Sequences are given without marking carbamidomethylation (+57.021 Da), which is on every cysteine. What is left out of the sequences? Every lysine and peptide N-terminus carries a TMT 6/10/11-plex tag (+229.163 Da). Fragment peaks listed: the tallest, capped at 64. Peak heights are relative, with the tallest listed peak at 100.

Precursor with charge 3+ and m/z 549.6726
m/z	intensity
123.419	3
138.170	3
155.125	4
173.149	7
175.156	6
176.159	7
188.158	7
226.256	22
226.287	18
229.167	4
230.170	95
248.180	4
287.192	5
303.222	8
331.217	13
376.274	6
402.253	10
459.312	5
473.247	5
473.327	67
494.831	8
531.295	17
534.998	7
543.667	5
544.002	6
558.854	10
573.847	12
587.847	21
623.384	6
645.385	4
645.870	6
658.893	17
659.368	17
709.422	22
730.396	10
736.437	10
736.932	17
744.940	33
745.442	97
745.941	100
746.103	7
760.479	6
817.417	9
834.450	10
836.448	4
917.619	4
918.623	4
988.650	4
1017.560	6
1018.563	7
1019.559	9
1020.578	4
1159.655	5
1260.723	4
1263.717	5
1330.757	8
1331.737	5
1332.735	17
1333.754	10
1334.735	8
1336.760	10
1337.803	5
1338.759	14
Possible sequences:
1) TAEQASKPK [firm, 99%]
Modified residues: only the fixed ones
Theoretical neutral mass: 1645.9972 Da
Explained intensity: 38%
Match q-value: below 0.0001
Order not shown by the fragments: none
Fragment matches:
230.170,cleaved tag
303.222,a1
331.217,b1
376.274,y1
402.253,b2
459.312,y4 2+
473.327,y2
494.831,y5 2+
531.295,b3
543.667,precursor-H2O 3+
544.002,precursor-NH3 3+
558.854,y6 2+
587.847,b7 2+
623.384,y7 2+
658.893,y8 2+
659.368,b4
730.396,b5
817.417,b6
917.619,y4
918.623,y4 13C
988.650,y5

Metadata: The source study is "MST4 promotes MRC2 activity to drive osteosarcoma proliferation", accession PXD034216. Source species: Homo sapiens. Sample conditions: strain: SaOS-2; material: osteosarcoma cells; tmt mix: MST4 overexpression and empty vector control, three replicates each. The proteins had been digested by trypsin. Fragmentation by HCD; spectra measured on Orbitrap Fusion.